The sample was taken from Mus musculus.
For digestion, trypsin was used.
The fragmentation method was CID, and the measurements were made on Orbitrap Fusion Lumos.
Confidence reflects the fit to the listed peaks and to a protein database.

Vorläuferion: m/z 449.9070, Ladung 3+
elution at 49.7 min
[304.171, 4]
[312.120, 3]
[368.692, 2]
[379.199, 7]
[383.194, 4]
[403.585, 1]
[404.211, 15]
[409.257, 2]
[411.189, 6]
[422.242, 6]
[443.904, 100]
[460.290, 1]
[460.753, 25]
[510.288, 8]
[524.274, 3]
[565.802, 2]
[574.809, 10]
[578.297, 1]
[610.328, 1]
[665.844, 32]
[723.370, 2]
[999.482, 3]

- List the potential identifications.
  QAEVLAEFERR
Certainty: 99%

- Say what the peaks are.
  443.904 (parent-H2O³⁺) | 460.753 (y7²⁺) | 404.211 (y6²⁺) | 574.809 (y9²⁺) | 510.288 (y8²⁺) | 411.189 (b4-NH3) | 304.171 (y4²⁺) | 999.482 (b9-H2O) | 524.274 (b5-NH3) | 312.120 (b3-NH3) | 368.692 (y5²⁺) | 723.370 (b7-H2O) | 565.802 (y9-H2O²⁺) | 578.297 (b10-H2O²⁺) | 610.328 (y10²⁺)

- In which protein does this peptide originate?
  U4/U6 small nuclear ribonucleoprotein Prp4 (Prpf4, Q9DAW6), residues 82 to 92.

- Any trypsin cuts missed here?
  Total missed: 1 (after R10).

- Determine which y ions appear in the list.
  y4, y5, y6, y7, y8, y9 and y10.